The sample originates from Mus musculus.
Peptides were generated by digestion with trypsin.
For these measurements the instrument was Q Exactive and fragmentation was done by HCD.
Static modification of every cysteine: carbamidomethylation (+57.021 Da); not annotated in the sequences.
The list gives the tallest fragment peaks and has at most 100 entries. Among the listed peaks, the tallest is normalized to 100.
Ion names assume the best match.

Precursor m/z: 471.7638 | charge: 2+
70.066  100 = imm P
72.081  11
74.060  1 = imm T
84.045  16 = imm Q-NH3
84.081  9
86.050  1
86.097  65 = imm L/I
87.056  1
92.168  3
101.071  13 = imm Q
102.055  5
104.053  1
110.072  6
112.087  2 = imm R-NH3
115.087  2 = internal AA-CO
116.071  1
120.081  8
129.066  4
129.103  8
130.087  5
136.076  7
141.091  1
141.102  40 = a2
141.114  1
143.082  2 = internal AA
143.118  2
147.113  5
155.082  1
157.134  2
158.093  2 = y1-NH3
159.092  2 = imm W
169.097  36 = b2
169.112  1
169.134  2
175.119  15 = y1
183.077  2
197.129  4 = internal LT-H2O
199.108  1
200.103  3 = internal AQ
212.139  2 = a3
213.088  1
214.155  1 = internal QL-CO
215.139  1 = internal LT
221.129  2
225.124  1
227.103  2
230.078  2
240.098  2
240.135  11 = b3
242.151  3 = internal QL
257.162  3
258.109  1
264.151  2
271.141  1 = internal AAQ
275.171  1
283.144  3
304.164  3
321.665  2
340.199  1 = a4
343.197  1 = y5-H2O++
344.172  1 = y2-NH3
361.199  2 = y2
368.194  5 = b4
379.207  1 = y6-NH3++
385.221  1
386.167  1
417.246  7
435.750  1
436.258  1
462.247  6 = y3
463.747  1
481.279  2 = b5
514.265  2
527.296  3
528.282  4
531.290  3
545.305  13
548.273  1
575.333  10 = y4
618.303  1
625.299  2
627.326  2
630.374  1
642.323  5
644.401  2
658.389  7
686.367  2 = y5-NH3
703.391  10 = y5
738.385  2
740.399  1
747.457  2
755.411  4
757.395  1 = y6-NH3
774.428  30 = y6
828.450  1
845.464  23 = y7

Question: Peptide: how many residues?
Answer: Residue count: 8.

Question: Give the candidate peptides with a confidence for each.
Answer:
- PAAQLTWR | 99%

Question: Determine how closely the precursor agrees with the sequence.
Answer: The expected m/z is 471.7614, making the error +5.0 ppm.

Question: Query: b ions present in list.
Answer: b2, b3, b4 and b5.

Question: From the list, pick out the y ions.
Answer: y1, y2, y3, y4, y5, y6 and y7.

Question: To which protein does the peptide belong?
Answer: Cell adhesion molecule 3 (Cadm3, Q99N28), residues 157 to 164.